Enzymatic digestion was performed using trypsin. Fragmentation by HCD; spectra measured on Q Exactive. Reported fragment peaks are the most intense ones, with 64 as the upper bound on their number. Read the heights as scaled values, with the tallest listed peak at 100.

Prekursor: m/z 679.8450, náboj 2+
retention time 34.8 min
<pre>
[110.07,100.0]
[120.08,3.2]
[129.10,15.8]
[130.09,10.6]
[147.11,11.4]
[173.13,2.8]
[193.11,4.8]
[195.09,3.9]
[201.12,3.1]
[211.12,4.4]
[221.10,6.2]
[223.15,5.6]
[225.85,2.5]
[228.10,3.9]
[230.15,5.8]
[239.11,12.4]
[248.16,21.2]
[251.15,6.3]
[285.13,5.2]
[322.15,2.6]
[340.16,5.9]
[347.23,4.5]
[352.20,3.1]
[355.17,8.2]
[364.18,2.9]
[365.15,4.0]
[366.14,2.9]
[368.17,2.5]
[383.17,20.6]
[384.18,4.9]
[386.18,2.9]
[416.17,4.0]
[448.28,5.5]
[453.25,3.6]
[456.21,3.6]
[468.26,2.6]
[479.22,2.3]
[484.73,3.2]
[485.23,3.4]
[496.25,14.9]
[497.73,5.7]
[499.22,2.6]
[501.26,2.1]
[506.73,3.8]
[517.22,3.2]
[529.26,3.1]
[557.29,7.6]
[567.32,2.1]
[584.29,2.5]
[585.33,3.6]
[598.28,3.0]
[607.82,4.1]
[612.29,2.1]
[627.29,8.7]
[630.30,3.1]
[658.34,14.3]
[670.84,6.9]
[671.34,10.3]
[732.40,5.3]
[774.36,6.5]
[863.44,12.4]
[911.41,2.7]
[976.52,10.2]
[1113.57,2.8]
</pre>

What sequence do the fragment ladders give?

The precursor ion at m/z 679.8450 carries charge 2+, so its neutral mass is 1357.675 Da.

In the y series, reading runs from the C-terminus and begins at water plus a proton (19.018):
y1 147.11: +128.09 = K
y2 248.16: +101.05 = T
y3 347.23: +99.07 = V
y4 448.28: +101.05 = T
y5 585.33: +137.05 = H
y6 732.40: +147.07 = F
y7 863.44: +131.04 = M
y8 976.52: +113.08 = L/I
y9 1113.57: +137.05 = H
What remains between the final y ion and the whole peptide (MH+)? 245.11 = an open gap

b series (read from the N-terminus; start 1.007, a proton):
b ion 383.17: +382.16 = an open gap
b ion 496.25: +113.08 = L/I
b ion 627.29: +131.04 = M
b ion 774.36: +147.07 = F
b ion 911.41: +137.05 = H

Putting the steps together: <245.11>HLMFHTVTK. This is not a full sequence. Read L as L or I.

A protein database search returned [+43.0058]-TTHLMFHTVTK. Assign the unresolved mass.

Gap 245.11 -> [+43.0058]-TT (245.101)
Peptide mass: 1357.681 Da (calculated).

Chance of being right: 85%
Peak annotations: imm(H) 110.07; y2 248.16; b3 383.17; y1-H2O 129.10; b4 496.25; y7 863.44; int(TH) 239.11; y1 147.11; y1-NH3 130.09; prec-NH3^2 671.34; y8 976.52; b5 627.29; a3 355.17; y9^2 557.29; prec-H2O^2 670.84; b6 774.36; int(HL) 251.15; int(TH-H2O) 221.10; y2-H2O 230.15; b8-H2O^2 497.73; int(HL-CO) 223.15; y4 448.28; y6 732.40; int(FH) 285.13; y3 347.23; int(TH-CO) 211.12; y10^2 607.82; int(MFH) 416.17; b3-H2O 365.15; b2-H2O 228.10; b8^2 506.73; b7^2 456.21; y5 585.33; int(MFHT) 517.22; imm(F) 120.08; int(THL) 352.20; int(TV) 201.12; int(HLMF) 529.26; int(FHT) 386.18; y9 1113.57; int(TV-CO) 173.13; b7 911.41; a4 468.26; int(FHT-H2O) 368.17; y5-H2O 567.32